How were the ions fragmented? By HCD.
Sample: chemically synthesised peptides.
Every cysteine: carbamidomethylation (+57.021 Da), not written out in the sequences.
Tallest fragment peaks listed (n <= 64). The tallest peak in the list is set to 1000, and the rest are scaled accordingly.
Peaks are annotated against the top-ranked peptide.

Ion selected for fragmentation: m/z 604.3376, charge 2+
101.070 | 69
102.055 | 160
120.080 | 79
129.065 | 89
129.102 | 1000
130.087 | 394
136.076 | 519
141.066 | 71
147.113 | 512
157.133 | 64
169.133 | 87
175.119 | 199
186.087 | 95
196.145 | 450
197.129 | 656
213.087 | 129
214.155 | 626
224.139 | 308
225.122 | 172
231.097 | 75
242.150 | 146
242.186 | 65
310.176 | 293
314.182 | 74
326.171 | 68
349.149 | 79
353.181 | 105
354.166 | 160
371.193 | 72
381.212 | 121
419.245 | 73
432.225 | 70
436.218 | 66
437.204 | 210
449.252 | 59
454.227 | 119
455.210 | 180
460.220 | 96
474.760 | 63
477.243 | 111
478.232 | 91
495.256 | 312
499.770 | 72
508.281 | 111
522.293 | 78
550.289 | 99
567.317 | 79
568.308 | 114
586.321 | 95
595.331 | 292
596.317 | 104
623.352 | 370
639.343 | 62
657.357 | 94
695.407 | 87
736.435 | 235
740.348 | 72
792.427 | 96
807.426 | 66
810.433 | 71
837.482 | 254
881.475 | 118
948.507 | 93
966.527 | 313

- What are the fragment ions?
  129.10 y1-H2O
214.16 a2
136.08 Imm-Y
147.11 y1
130.09 y1-NH3
623.35 y5
966.53 y8
495.26 y4
224.14 b2-H2O
310.18 y2
595.33 p-H2O^2+
837.48 y7
736.44 y6
455.21 b4-NH3
225.12 b2-NH3
102.06 Imm-E
354.17 b3-NH3
242.15 b2
213.09 internal-ET-H2O
381.21 y3
454.23 b4-H2O
881.48 b8-NH3
477.24 y4-H2O
353.18 b3-H2O
186.09 internal-NA
948.51 y8-H2O
478.23 y4-NH3
695.41 b6-H2O
349.15 internal-NAY
567.32 b5-H2O
231.10 internal-ET
314.18 internal-KNA
419.25 y7^2+
371.19 b3
810.43 b7-NH3
101.07 a1
242.19 internal-LK
474.76 y8-H2O^2+

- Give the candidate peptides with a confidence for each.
  QLETLKNAYK
Match probability: 99%
Lower-ranked matches: -

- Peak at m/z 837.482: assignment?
  The signal at m/z 837.482 is annotated y7: the last 7 residues (TLKNAYK), charge 1+.

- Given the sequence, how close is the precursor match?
  Error -0.2 ppm vs. calculated m/z 604.3377.